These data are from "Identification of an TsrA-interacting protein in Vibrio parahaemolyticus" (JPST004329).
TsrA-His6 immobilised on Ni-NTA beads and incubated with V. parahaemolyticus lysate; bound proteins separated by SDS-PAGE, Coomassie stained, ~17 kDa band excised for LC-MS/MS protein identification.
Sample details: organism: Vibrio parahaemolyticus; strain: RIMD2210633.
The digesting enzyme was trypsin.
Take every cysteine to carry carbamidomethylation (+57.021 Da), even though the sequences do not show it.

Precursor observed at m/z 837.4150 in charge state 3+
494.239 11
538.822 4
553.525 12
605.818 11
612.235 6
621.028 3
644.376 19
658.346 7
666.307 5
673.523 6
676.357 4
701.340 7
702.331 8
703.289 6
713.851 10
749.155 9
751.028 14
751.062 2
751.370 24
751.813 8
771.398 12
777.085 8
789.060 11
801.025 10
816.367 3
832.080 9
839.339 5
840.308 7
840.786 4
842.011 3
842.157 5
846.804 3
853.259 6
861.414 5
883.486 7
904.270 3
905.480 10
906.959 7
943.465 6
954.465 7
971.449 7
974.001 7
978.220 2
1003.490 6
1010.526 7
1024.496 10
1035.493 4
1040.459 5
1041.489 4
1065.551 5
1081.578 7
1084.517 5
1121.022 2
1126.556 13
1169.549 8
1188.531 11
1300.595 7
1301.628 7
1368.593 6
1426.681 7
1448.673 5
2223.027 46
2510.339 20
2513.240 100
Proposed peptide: FISDTHNGVITDEAQTHQLDIR [90%]
Mods: none | Chemical formula: C107H168N32O38 | Calculated monoisotopic mass: 2509.2197 Da | Error: +1.4 ppm | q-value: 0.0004 | Neutral mass: 2509.223 Da
Peak annotations:
- y10++, 605.82
- y5, 644.38
- y12++, 713.85
- a9, 943.47
- b9, 971.45
- y17++, 974.00
- y8, 1010.53
- y18++, 1024.50
- y9, 1081.58
- b12, 1300.60
- y12, 1426.68
- b20, 2223.03